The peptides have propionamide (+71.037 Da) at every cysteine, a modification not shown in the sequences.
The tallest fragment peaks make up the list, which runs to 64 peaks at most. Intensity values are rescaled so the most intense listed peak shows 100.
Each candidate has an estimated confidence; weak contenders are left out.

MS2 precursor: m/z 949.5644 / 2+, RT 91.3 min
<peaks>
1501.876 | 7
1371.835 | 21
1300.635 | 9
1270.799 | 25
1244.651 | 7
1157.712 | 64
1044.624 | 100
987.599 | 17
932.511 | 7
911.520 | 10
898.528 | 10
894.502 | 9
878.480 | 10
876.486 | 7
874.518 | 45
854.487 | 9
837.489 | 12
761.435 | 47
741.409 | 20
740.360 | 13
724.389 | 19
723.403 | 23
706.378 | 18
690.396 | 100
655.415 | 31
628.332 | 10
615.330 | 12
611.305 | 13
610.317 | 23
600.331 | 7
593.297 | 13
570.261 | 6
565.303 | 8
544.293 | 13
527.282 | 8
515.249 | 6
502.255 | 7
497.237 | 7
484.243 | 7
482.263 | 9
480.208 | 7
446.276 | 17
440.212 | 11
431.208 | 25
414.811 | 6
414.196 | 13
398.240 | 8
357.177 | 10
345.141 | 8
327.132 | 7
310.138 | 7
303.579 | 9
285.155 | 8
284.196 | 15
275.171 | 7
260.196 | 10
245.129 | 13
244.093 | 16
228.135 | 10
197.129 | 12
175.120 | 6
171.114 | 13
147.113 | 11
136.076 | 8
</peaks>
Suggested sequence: IGLNETLLGIIAPFWLK (confidence 99%)
Modifications: none
Chemical formula: C93H148N20O22
Precursor error: +3.4 ppm
Share of listed intensity explained: 73%
Matched peaks:
<peaks>
1501.876 | 7 unknown
1371.835 | 21 y12
1300.635 | 9 unknown
1270.799 | 25 y11
1244.651 | 7 unknown
1157.712 | 64 y10
1044.624 | 100 y9
987.599 | 17 y8
932.511 | 7 unknown
911.520 | 10 b9
898.528 | 10 unknown
894.502 | 9 b9-NH3
878.480 | 10 unknown
876.486 | 7 unknown
874.518 | 45 y7
854.487 | 9 b8
837.489 | 12 unknown
761.435 | 47 y6
741.409 | 20 b7
740.360 | 13 unknown
724.389 | 19 b7-NH3
723.403 | 23 b7-H2O
706.378 | 18 unknown
690.396 | 100 y5
655.415 | 31 unknown
628.332 | 10 b6
615.330 | 12 unknown
611.305 | 13 b6-NH3
610.317 | 23 b6-H2O
600.331 | 7 a6
593.297 | 13 unknown
570.261 | 6 unknown
565.303 | 8 unknown
544.293 | 13 internal PFWL
527.282 | 8 b5
515.249 | 6 unknown
502.255 | 7 unknown
497.237 | 7 unknown
484.243 | 7 unknown
482.263 | 9 unknown
480.208 | 7 unknown
446.276 | 17 y3
440.212 | 11 unknown
431.208 | 25 internal PFW
414.811 | 6 unknown
414.196 | 13 internal GLNE
398.240 | 8 b4
357.177 | 10 internal LNE
345.141 | 8 internal NET
327.132 | 7 internal NET-H2O
310.138 | 7 unknown
303.579 | 9 unknown
285.155 | 8 internal GLN
284.196 | 15 b3
275.171 | 7 unknown
260.196 | 10 y2
245.129 | 13 internal PF
244.093 | 16 internal NE
228.135 | 10 internal LN
197.129 | 12 unknown
175.120 | 6 unknown
171.114 | 13 b2
147.113 | 11 y1
136.076 | 8 unknown
</peaks>

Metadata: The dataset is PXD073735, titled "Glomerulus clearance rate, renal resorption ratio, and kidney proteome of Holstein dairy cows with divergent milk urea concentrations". The origin of the sample is Bos taurus. Sample details: strain: German Holstein; material: kidney cortex and medulla; medium: total mixed ration, 15% crude protein. Protein digestion was performed with trypsin. The instrument was Q Exactive HF.